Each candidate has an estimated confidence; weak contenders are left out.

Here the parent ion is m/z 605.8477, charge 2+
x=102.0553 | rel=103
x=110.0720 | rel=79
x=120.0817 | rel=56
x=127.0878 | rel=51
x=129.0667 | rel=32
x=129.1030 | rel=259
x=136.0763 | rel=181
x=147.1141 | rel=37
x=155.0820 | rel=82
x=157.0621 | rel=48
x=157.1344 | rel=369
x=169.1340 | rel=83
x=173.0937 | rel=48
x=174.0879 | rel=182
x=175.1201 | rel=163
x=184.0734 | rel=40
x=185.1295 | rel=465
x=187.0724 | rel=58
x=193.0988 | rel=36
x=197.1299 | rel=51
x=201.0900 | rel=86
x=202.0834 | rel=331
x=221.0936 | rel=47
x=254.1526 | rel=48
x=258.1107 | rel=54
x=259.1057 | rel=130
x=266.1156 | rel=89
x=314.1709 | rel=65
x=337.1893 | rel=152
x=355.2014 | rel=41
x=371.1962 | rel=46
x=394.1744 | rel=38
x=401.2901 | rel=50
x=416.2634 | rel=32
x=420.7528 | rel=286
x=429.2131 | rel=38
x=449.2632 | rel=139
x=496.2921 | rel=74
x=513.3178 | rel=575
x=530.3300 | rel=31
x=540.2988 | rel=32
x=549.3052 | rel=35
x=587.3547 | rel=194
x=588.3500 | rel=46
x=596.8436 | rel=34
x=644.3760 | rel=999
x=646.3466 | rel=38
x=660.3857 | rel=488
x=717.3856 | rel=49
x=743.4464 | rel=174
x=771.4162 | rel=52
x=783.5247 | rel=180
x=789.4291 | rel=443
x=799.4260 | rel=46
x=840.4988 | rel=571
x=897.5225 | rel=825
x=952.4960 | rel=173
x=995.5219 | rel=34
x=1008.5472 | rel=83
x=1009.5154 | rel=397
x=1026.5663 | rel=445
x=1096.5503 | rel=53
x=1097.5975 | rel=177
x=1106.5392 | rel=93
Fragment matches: y1 +R = 175.1201 | y3 +LL = 401.2901 | y4 +E = 530.3300 | y5 +G = 587.3547 | y6 +G = 644.3760 | y7 +V = 743.4464 | y8 +P = 840.4988 | y8++ = 420.7528 | y9 +G = 897.5225 | y9++ = 449.2632 | y10 +E = 1026.5663 | y11 +A = 1097.5975 | y11++ = 549.3052 | b2 +LA = 185.1295 | b3 +E = 314.1709 | b4 +G = 371.1962 | y10-H2O = 1008.5472 | y11-H2O++ = 540.2988 | a2 = 157.1344 | p-H2O++ = 596.8436 | internal GP-CO = 127.0878 | internal GP = 155.0820 | internal PV-CO = 169.1340 | internal AE-CO = 173.0937 | internal EG = 187.0724 | internal PV = 197.1299 | internal AE = 201.0900 | internal GPV = 254.1526 | internal AEG = 258.1107 | imm(E) = 102.0553
Proposed peptide: LAEGPVGGELLR [99%]
Mods: none
Precursor mass error: +7.5 ppm
Cleavages seen: 10 of 11
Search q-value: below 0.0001
From protein: Carbamoyl phosphate synthase large chain (carB, A0A8S0X3P5)
Position in protein: 472-483
Taxon: Acididesulfobacillus acetoxydans
Measured neutral mass: 1209.681 Da
Order not fixed by the main ion series: none
Likely also present: NSGYEFPLQR [z=2] - b2 = 202.0834 | b3 = 259.1057 | y3 = 416.2634 | y4 = 513.3178 | y5 = 660.3857 | y6 = 789.4291 | y7 = 952.4960 | y8 = 1009.5154 | y9 = 1096.5503

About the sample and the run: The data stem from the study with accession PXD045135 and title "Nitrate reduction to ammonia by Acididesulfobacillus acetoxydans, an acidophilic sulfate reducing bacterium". Species of origin: Acididesulfobacillus acetoxydans. Conditions of this sample: strain: DSM 29876; material: cells; medium: anoxic basal medium with glycerol and yeast extract; time: mid-exponential phase; treatment: sulfate as electron acceptor (20 mM sulfate). The proteins underwent trypsin digestion. Instrument: Orbitrap Exploris 480; fragmentation: HCD.